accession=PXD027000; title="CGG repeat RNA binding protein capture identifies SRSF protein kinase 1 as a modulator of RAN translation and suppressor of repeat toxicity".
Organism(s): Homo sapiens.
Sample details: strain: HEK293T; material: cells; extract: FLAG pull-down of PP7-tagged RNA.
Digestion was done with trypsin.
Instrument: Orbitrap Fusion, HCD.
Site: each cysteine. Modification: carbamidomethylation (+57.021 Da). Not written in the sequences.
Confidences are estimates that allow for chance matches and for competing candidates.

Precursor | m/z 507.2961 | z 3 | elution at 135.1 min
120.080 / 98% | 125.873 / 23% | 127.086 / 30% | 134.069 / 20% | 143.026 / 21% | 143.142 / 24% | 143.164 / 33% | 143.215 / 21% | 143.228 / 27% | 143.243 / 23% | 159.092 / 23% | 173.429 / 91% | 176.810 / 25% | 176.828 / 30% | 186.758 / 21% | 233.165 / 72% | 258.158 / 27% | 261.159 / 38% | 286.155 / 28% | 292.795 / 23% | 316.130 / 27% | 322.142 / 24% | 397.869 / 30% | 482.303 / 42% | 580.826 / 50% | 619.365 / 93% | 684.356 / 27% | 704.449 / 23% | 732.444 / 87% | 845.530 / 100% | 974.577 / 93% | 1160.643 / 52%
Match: LFVWEILHSTIR(+6)
Match confidence: almost certain
Modified residues: a heavy SILAC label on R12 | Explained intensity: 62% | Bond coverage: 7 of 11 | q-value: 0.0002 | Source protein: Nuclear cap-binding protein subunit 1 (NCBP1, Q09161) | Measured neutral mass: 1518.866 Da | Residues whose order the peaks leave open: L1-F2, S9-R12
Marked peaks:
845.530 y7
120.080 imm(F)
619.365 y5
974.577 y8
732.444 y6
233.165 a2
1160.643 y9
580.826 y9++
482.303 y4
261.159 b2
286.155 int. VW
258.158 int. VW-CO
316.130 int. WE
159.092 imm(W)